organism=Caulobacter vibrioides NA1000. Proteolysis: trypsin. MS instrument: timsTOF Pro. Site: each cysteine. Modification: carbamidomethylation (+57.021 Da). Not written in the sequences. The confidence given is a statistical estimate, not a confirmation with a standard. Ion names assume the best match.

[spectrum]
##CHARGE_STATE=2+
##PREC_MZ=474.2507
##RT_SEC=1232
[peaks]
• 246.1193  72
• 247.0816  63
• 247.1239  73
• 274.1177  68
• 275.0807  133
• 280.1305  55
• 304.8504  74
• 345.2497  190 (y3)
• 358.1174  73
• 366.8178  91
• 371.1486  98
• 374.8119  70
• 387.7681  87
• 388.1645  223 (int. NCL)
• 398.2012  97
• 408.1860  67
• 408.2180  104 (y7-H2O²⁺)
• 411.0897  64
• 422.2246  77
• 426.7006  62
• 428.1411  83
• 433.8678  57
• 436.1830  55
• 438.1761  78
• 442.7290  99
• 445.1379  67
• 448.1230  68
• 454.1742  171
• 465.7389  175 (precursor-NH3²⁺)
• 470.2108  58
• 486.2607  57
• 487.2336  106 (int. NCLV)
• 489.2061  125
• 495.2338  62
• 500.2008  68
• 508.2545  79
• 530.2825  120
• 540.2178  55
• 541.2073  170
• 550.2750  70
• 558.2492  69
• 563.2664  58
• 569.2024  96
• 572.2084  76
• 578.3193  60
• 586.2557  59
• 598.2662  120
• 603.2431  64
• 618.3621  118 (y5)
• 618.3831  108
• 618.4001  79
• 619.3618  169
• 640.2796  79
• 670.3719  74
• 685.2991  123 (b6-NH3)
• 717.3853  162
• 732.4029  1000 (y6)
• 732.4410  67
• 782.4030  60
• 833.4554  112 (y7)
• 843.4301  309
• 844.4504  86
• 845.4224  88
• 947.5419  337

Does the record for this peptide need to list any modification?
No modifications to list.

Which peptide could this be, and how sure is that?
NTNCLVVK, probability 95%

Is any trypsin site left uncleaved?
It has none.

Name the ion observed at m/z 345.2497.
What appears at m/z 345.2497 is y3, namely the last 3 residues (VVK), charge 1+.

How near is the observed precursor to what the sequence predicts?
We calculate m/z 474.2526, so the error is -4.0 ppm.

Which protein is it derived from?
Lipoprotein (CCNA_03313, A0A0H3CC11), residues 55 to 62.